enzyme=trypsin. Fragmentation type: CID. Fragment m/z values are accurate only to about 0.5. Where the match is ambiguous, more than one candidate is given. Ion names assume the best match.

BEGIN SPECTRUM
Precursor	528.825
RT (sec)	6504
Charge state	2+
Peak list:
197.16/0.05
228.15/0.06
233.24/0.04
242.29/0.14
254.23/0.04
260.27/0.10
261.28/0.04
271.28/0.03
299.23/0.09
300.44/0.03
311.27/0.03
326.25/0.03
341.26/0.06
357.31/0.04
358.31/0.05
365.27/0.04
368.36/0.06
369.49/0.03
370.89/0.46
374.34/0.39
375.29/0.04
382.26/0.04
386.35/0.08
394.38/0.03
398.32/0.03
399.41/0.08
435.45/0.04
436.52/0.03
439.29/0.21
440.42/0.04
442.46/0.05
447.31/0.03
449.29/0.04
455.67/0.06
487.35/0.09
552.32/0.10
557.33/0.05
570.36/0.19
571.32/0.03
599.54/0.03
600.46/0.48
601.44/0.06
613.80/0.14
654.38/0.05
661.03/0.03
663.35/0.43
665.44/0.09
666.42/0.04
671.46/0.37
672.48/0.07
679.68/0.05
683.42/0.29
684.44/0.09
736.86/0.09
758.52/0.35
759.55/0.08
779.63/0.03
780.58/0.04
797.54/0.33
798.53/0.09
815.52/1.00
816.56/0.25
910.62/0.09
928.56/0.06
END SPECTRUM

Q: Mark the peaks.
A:
260.27,y2 +LK
374.34,y3 +N
487.35,y4 +L
600.46,y5 +L
671.46,y6 +A
758.52,y7 +S
815.52,y8 +G
928.56,y9 +I
242.29,b3 +GAI
299.23,b4 +G
386.35,b5 +S
570.36,b7 +AL
683.42,b8 +L
797.54,b9 +N
910.62,b10 +L
357.31,y3-NH3
370.89,y7-H2O 2+
439.29,b6-H2O
552.32,b7-H2O
665.44,b8-H2O
271.28,a4
375.29,y3 isotope
440.42,b6-H2O isotope
571.32,b7 isotope
601.44,y5 isotope
666.42,b8-H2O isotope
672.48,y6 isotope
684.44,b8 isotope
759.55,y7 isotope
816.56,y8 isotope

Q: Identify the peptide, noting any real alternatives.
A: GAIGSALLNLK
Match confidence: 99%

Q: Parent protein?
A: Outer membrane protein beta-barrel domain-containing protein (B9G79_04055, A0A1Z3N5Q7, Bdellovibrio bacteriovorus), residues 191 to 201.

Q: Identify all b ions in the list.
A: b3, b4, b5, b7, b8, b9 and b10.

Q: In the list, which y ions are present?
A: y2, y3, y4, y5, y6, y7, y8 and y9.

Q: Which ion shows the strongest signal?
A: The ion y8 accounts for m/z 815.52: the last 8 residues (GSALLNLK), charge 1+.